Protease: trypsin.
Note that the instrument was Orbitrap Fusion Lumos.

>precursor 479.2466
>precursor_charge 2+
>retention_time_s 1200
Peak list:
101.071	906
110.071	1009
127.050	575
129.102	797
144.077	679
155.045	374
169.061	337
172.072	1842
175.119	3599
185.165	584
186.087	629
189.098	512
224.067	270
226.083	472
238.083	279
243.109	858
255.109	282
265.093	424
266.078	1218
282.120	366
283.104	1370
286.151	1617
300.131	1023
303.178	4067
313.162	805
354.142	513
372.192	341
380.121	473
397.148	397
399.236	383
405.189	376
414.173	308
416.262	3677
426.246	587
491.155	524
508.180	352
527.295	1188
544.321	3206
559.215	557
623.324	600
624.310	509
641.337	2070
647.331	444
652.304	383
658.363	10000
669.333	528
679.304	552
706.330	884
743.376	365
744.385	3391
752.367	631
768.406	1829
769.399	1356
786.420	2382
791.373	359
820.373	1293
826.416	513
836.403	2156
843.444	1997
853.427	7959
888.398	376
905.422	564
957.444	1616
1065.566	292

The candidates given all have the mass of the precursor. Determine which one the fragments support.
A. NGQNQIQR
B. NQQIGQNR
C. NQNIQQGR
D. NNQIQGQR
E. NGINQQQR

Result: A, NGQNQIQR.

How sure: high
Fragment matches: 101.07 imm Q, 144.08 a2, 155.05 b2-NH3, 172.07 b2, 175.12 y1, 186.09 int. GQ, 243.11 int. QN, 282.12 b3-H2O, 283.10 b3-NH3, 286.15 y2-NH3, 300.13 b3, 303.18 y2, 397.15 b4-NH3, 399.24 y3-NH3, 414.17 b4, 416.26 y3, 527.30 y4-NH3, 544.32 y4, 641.34 y5-NH3, 658.36 y5, 769.40 y6-NH3, 786.42 y6, 826.42 y7-NH3, 843.44 y7